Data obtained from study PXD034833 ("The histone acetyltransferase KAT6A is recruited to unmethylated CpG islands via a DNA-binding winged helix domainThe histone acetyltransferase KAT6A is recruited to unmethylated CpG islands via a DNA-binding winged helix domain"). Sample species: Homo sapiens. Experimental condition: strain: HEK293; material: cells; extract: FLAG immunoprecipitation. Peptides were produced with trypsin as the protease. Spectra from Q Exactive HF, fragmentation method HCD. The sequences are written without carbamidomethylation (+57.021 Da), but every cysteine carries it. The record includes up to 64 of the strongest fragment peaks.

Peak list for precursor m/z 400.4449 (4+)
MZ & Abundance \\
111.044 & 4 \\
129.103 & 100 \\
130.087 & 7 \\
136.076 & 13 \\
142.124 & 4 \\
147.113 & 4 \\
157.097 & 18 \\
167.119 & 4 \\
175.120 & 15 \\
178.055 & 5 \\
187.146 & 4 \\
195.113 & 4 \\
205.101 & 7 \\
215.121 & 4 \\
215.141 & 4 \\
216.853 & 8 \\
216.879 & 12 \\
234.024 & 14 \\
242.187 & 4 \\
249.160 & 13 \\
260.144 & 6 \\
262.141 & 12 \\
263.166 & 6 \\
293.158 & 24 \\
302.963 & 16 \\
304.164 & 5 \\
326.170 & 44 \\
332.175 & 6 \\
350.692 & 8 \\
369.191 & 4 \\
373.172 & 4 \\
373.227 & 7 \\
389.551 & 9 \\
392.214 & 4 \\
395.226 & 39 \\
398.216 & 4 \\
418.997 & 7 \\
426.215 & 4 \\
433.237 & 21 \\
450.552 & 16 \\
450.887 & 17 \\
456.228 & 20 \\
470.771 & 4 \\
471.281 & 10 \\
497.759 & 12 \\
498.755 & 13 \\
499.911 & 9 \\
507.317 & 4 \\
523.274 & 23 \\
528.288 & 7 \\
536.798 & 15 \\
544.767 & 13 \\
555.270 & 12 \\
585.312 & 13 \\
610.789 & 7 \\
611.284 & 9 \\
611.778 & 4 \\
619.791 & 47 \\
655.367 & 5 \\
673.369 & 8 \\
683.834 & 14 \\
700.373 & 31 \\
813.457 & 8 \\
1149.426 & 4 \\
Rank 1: TMKEDEKRYNER
Confidence: very high
Alternative assignments: none
Molecular formula: C65H107N21O24S; Protein: Apoptosis-inducing factor 1, mitochondrial (AIFM1, O95831); Location: 87-98
Marked peaks:
- y9++, 619.791
- y6++, 433.237
- y10+++, 456.228
- y1, 175.120
- y10++, 683.834
- immonium Y, 136.076
- y8++, 555.270
- y7++, 497.759
- y11+++, 499.911
- y9-NH3++, 611.284
- a2, 205.101
- y9-H2O++, 610.789
- y7+++, 332.175
- y2, 304.164
- y5++, 369.191
- int KED, 373.172